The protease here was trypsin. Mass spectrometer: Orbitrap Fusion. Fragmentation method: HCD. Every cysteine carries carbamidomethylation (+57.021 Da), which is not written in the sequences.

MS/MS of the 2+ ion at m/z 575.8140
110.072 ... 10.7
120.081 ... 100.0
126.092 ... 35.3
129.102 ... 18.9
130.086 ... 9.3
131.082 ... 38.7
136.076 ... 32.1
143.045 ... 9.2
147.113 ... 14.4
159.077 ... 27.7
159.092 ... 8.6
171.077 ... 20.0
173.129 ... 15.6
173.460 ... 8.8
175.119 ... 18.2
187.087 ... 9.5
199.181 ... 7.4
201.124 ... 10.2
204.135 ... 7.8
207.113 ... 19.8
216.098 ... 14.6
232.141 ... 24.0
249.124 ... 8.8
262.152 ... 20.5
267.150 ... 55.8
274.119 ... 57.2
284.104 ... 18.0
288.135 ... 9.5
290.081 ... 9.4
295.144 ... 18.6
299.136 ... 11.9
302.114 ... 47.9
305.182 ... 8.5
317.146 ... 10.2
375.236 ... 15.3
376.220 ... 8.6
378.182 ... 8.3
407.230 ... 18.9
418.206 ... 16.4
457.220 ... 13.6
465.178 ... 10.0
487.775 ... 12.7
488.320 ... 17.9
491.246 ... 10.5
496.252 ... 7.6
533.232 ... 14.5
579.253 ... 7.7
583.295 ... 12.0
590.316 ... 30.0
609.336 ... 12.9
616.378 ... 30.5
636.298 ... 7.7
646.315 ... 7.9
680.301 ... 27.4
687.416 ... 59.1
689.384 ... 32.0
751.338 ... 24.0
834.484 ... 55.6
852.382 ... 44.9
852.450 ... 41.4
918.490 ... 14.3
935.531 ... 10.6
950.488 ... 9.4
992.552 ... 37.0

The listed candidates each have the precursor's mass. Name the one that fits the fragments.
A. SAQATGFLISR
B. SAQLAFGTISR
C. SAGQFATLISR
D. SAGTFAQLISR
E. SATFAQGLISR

The peptide is SAGTFAQLISR (D). How many b and y ions match? 6 for A, 5 for B, 8 for C, 12 for D and 6 for E.

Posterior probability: 99%
Interpreted peaks:
mz,ion
120.081,imm F
687.416,y6
834.484,y7
131.082,a2
992.552,y9
616.378,y5
159.077,b2
262.152,y2
175.119,y1
488.320,y4
375.236,y3
216.098,b3
487.775,y9-H2O^2
299.136,b4-H2O
935.531,y8
317.146,b4